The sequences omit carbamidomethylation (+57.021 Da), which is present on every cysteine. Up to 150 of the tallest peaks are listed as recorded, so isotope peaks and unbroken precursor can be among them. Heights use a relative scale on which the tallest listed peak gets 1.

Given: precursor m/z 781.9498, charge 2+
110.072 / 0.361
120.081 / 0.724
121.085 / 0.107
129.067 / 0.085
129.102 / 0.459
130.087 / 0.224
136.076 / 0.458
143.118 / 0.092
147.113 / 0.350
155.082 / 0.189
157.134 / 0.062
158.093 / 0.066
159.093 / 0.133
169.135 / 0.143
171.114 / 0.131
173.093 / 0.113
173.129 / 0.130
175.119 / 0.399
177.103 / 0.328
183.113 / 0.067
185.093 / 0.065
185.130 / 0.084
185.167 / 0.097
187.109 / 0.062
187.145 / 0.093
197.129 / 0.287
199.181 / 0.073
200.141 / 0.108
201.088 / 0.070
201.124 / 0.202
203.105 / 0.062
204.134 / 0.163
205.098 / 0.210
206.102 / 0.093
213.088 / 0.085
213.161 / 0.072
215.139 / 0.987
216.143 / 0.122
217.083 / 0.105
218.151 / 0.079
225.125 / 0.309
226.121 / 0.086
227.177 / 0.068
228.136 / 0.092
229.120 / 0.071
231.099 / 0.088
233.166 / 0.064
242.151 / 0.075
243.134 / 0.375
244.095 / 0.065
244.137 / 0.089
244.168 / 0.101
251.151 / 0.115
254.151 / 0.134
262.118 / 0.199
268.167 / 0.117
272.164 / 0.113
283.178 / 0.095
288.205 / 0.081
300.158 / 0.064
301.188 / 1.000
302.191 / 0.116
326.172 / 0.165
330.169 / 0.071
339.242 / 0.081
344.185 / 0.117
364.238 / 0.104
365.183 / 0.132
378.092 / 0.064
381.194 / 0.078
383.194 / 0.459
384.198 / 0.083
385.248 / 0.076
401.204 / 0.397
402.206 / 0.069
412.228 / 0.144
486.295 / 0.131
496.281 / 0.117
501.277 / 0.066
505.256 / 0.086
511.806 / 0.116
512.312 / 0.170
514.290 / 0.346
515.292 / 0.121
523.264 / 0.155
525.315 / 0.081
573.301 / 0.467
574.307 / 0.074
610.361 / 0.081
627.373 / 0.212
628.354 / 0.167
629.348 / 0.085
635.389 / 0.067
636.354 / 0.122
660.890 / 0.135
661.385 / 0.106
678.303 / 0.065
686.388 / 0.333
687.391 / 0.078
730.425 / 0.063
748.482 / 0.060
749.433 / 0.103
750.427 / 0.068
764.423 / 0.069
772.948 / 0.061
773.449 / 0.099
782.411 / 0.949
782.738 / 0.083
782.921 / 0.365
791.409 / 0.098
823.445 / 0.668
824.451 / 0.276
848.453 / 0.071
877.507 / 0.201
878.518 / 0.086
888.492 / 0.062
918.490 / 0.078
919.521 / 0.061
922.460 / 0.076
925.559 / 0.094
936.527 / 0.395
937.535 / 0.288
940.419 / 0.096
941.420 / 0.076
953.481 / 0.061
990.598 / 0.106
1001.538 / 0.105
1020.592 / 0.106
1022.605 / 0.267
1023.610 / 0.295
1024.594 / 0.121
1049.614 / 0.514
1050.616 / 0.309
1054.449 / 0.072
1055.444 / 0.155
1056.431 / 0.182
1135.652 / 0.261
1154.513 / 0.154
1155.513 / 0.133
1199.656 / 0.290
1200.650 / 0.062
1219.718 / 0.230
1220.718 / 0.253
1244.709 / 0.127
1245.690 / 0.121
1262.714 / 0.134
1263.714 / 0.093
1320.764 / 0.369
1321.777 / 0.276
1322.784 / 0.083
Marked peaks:
147.113: y1 +K
204.134: y2 +G
301.188: y3 +P
573.301: y6 +GSQ
686.388: y7 +I
823.445: y8 +H
412.228: y8++
936.527: y9 +I
1049.614: y10 +L
525.315: y10++
1219.718: y12 +GI
610.361: y12++
1320.764: y13 +T
660.890: y13++
243.134: b2 +(+42.01)-SL
344.185: b3 +T
401.204: b4 +G
514.290: b5 +I
627.373: b6 +L
877.507: b8 +IH
990.598: b9 +I
1262.714: b12 +GSQ
129.102: y1-H2O
130.087: y1-NH3
187.109: y2-NH3
283.178: y3-H2O
225.125: b2-H2O
326.172: b3-H2O
383.194: b4-H2O
496.281: b5-H2O
1244.709: b12-H2O
1245.690: b12-NH3
215.139: a2
486.295: a5
772.948: p-H2O++
773.449: p-NH3++
143.118: int(GI-CO)
155.082: int(PG)
171.114: int(GI)
199.181: int(IL-CO)
226.121: int(QP)
227.177: int(IL)
251.151: int(IH)
364.238: int(LIH)
385.248: int(LTGI)
110.072: imm H
216.143: a2 iso1
244.137: b2 iso1
302.191: y3 iso1
384.198: b4-H2O iso1
402.206: b4 iso1
515.292: b5 iso1
574.307: y6 iso1
661.385: y13++ iso1
687.391: y7 iso1
824.451: y8 iso1
878.518: b8 iso1
937.535: y9 iso1
1050.616: y10 iso1
1220.718: y12 iso1
1263.714: b12 iso1
1321.777: y13 iso1
1322.784: y13 iso2
Possible peptides:
* (+42.01)-SLTGILIHIGSQPGK	more likely than not, 75%

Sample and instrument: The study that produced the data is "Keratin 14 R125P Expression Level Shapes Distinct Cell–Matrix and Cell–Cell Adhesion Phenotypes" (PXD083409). The biological source of the sample is Homo sapiens. The sample: material: integrin adhesion complexes from keratinocytes; time: 72 h culture; extract: DTBP-crosslinked integrin adhesion complex isolation, in-gel trypsin digestion. Digestion protease: trypsin. Instrument used: Q Exactive HF.